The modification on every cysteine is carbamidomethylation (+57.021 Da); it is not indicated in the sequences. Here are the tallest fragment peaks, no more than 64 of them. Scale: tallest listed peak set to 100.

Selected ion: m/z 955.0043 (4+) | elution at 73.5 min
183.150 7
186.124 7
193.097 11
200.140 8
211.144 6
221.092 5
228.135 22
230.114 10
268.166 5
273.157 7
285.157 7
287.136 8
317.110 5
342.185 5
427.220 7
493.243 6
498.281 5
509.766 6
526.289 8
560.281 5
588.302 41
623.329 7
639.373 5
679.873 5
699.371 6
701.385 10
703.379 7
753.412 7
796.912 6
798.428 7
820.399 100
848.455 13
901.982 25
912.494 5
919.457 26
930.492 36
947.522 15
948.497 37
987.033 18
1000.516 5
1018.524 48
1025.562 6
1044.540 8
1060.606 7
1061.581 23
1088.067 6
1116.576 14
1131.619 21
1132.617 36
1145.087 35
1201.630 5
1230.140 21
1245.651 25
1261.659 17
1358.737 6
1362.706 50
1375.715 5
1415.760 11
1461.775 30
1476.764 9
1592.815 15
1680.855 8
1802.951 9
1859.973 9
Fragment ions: 560.281 = y6; 820.399 = y8 +PY; 948.497 = y9 +K; 1061.581 = y10 +L; 1132.617 = y11 +A; 1261.659 = y12 +E; 1362.706 = y13 +T; 1461.775 = y14 +V; 1592.815 = y15 +M; 796.912 = y15 2+; 1802.951 = y17 +PL; 901.982 = y17 2+; 1859.973 = y18 +G; 930.492 = y18 2+; 987.033 = y19 2+ +L; 1044.540 = y20 2+ +D; 1088.067 = y21 2+ +S; 1116.576 = y22 2+ +G; 1145.087 = y23 2+ +G; 1201.630 = y24 2+ +I; 1230.140 = y25 2+ +G; 221.092 = b2 +GY; 493.243 = b5 +SGK; 703.379 = b7 +PI; 919.457 = b9 +TD; 1018.524 = b10 +V; 509.766 = b10 2+; 1131.619 = b11 +I; 1245.651 = b12 +N; 623.329 = b12 2+; 1358.737 = b13 +I; 679.873 = b13 2+; 1415.760 = b14 +G; 287.136 = b6-NH3 2+; 1000.516 = b10-H2O; 699.371 = b14-H2O 2+; 193.097 = a2; 183.150 = int(PI-CO); 186.124 = int(GK); 200.140 = int(IN-CO); 211.144 = int(PI); 228.135 = int(IN); 268.166 = int(LGP); 273.157 = int(SGK); 285.157 = int(NIG); 317.110 = int(GGSD); 342.185 = int(PLM); 427.220 = int(PITD); 526.289 = int(PITDV); 639.373 = int(PITDVI)
Leading candidate: GYSGKPITDVINIGIGGSDLGPLMVTEALKPYSSGGPR
Reliability: secure
Elemental formula: C169H274N44O54S; Monoisotopic mass: 3815.9768 Da; Bonds covered: 25 of 37; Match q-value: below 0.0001
Probably co-isolated: TQGFTEDAIVFLPQTDK [z=2] - 230.114 = b2; 588.302 = y5; 701.385 = y6; 848.455 = y7; 947.522 = y8; 1060.606 = y9; 1375.715 = y12; 1476.764 = y13; 1680.855 = y15

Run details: Origin (species): Zalophus californianus. The sample: material: cerebrospinal fluid; setting: stranded animals in rehabilitation, collected post-mortem. The protein sample was treated with trypsin for digestion. Spectra from Orbitrap Fusion Lumos.